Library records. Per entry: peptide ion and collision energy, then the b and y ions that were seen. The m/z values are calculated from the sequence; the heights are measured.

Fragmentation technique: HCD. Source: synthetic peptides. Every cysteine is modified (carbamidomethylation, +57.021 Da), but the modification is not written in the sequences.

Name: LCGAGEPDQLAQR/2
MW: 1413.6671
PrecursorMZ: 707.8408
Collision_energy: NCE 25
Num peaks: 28
175.119 3 y1
274.122 26 b2
303.178 4 y2
331.143 12 b3
374.215 6 y3
402.181 13 b4
414.222 3 y7^2
459.202 3 b5
478.743 1 y8^2
487.299 4 y4
507.254 1 y9^2
542.773 1 y10^2
571.283 7 y11^2
588.245 23 b6
615.357 8 y5
651.299 24 y12^2
730.384 2 y6
800.324 2 b8
827.437 100 y7
928.383 2 b9
956.480 9 y8
1013.501 36 y9
1041.467 2 b10
1084.538 9 y10
1112.504 1 b11
1141.560 57 y11
1240.563 1 b12
1301.590 1 y12

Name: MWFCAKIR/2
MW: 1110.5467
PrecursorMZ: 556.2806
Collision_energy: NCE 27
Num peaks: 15
175.119 10 y1
288.203 4 y2
318.127 41 b2
324.187 2 y5^2
397.721 24 y6^2
416.298 4 y3
465.195 5 b3
487.335 11 y4
490.760 32 y7^2
625.226 1 b4
647.366 33 y5
696.263 1 b5
794.434 100 y6
937.442 3 b7
980.513 15 y7

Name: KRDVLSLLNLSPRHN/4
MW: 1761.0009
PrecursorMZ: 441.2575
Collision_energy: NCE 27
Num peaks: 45
133.061 12 y1
200.619 11 b3^2
250.153 7 b4^2
262.140 10 y4^2
270.120 2 y2
305.656 9 y5^2
306.695 37 b5^2
317.510 4 y8^3
347.213 2 b9^3
350.211 11 b6^2
355.205 4 y9^3
362.198 8 y6^2
384.216 3 y10^3
400.230 14 b3
406.753 26 b7^2
413.919 7 b11^3
419.220 42 y7^2
421.910 5 y11^3
426.221 3 y3
454.933 2 y12^3
463.295 20 b8^2
475.762 92 y8^2
498.303 2 b13^3
499.299 15 b4
520.317 61 b9^2
523.274 95 y4
532.304 36 y9^2
543.990 4 b14^3
545.309 3 y14^3
575.820 100 y10^2
576.859 25 b10^2
610.306 47 y5
612.383 15 b5
620.375 2 b11^2
632.362 10 y11^2
681.896 5 y12^2
699.415 9 b6
723.390 15 y6
739.410 2 y13^2
746.952 2 b13^2
812.499 6 b7
837.433 16 y7
925.583 2 b8
950.517 5 y8
1039.626 1 b9

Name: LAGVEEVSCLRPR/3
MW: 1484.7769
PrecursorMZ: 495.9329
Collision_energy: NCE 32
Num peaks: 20
175.119 2 y1
185.128 14 b2
242.150 8 b3
272.172 5 y2
341.218 1 b4
351.197 1 y5^2
394.713 3 y6^2
428.273 1 y3
444.248 8 y7^2
508.769 12 y8^2
541.357 1 y4
573.290 42 y9^2
622.824 9 y10^2
651.335 100 y11^2
686.854 54 y12^2
701.388 1 y5
788.420 2 y6
887.488 1 y7
1016.531 1 y8
1145.573 1 y9

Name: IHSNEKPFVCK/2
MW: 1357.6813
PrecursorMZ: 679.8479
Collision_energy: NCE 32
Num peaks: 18
147.113 11 y1
251.150 100 b2
307.143 50 y2
338.182 14 b3
406.212 12 y3
452.225 3 b4
553.280 3 y4
554.776 13 y9^2
581.268 10 b5
606.795 6 b10^2
623.306 81 y10^2
650.333 67 y5
709.363 8 b6
778.428 11 y6
953.484 4 b8
1021.514 16 y8
1052.552 12 b9
1108.546 87 y9

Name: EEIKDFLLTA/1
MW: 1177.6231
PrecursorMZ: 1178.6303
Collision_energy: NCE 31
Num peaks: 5
259.092 48 b2
615.298 70 b5
762.367 66 b6
875.451 100 b7
988.535 54 b8

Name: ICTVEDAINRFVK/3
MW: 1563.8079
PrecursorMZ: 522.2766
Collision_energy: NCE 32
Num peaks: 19
147.113 22 y1
197.128 3 y3^2
246.181 4 y2
274.122 20 b2
375.170 4 b3
393.250 2 y3
424.261 11 y7^2
481.775 8 y8^2
546.296 22 y9^2
549.351 2 y4
595.830 21 y10^2
646.354 100 y11^2
663.394 11 y5
726.369 90 y12^2
776.478 4 y6
847.515 6 y7
962.542 11 y8
1091.584 14 y9
1190.653 4 y10

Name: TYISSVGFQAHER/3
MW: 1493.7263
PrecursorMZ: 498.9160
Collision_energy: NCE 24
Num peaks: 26
175.119 2 y1
221.114 1 y3^2
256.632 1 y4^2
265.118 38 b2
304.162 3 y2
320.662 1 y5^2
378.202 4 b3
394.196 1 y6^2
422.707 9 y7^2
441.220 4 y3
465.234 2 b4
472.241 11 y8^2
512.258 6 y4
515.757 20 y9^2
552.266 1 b5
559.273 73 y10^2
615.815 100 y11^2
640.316 6 y5
651.335 1 b6
697.347 4 y12^2
708.356 1 b7
787.385 4 y6
844.406 15 y7
943.474 2 y8
1030.506 3 y9
1117.538 2 y10

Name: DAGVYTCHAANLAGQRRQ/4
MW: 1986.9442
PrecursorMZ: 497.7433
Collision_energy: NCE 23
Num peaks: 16
147.076 8 y1
187.071 12 b2
244.093 8 b3
343.161 4 b4
461.234 3 y12^3
494.916 8 y13^3
507.284 2 y9^2
542.802 2 y10^2
549.271 73 y14^3
582.294 12 y15^3
601.301 100 y16^3
611.332 4 y11^2
624.980 2 y17^3
691.347 3 y12^2
741.871 4 y13^2
823.402 4 y14^2